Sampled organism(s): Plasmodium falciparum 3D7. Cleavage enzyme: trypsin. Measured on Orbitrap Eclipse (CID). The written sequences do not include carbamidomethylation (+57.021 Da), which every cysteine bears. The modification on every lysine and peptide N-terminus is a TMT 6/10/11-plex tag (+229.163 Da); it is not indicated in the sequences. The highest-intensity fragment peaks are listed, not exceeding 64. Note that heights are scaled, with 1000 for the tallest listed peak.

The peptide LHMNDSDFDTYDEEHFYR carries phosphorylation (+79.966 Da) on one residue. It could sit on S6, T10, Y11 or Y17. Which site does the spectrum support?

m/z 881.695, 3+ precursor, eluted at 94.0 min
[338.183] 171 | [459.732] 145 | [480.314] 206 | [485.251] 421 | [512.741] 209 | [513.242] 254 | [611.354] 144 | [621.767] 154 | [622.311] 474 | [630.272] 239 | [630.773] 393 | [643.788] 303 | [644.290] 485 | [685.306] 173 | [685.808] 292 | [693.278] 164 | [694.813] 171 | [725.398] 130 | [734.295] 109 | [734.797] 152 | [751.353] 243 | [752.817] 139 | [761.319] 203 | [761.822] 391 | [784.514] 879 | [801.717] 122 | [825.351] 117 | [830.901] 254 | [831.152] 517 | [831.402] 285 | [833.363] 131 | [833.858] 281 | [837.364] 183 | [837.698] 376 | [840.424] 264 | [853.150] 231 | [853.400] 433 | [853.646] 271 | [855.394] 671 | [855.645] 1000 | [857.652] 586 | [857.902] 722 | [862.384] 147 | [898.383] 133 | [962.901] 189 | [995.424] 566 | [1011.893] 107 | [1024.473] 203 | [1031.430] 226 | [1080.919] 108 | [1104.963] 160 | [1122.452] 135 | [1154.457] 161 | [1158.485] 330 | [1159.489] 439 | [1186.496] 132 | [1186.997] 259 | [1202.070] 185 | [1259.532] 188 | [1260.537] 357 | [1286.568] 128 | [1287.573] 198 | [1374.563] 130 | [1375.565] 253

S6 carries the modification: LHMNDS[Phospho]DFDTYDEEHFYR. Supporting ion data: y9^2+ at 630.272, y11^2+ at 761.319 and y9 at 1259.532. Fit: S6, not T10. Checked against y9^2+ at 630.272, y11^2+ at 761.319 and y8 at 1158.485: S6 fits, no fit for Y11. A modification at S6 accounts for y3 at 485.251, y4 at 622.311 and y7 at 995.424, whereas one at Y17 does not.

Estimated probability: 99%
Marked peaks: y2 at 338.183 | b2 at 480.314 | y3 at 485.251 | b7-98^2+ at 512.741 | b7-98^2+ M+1 at 513.242 | b3 at 611.354 | y4 at 622.311 | y9^2+ at 630.272 | b9-98^2+ at 643.788 | b4 at 725.398 | b10-18^2+ at 734.295 | b10-18^2+ M+1 at 734.797 | y5 at 751.353 | y11^2+ at 761.319 | b12-98^2+ at 833.363 | b5 at 840.424 | y6-18 at 862.384 | y7 at 995.424 | b7-98 at 1024.473 | b7 at 1122.452 | y8 at 1158.485 | y8 M+1 at 1159.489 | y9 at 1259.532 | b9-98 at 1286.568 | b9-98 M+1 at 1287.573 | y10 at 1374.563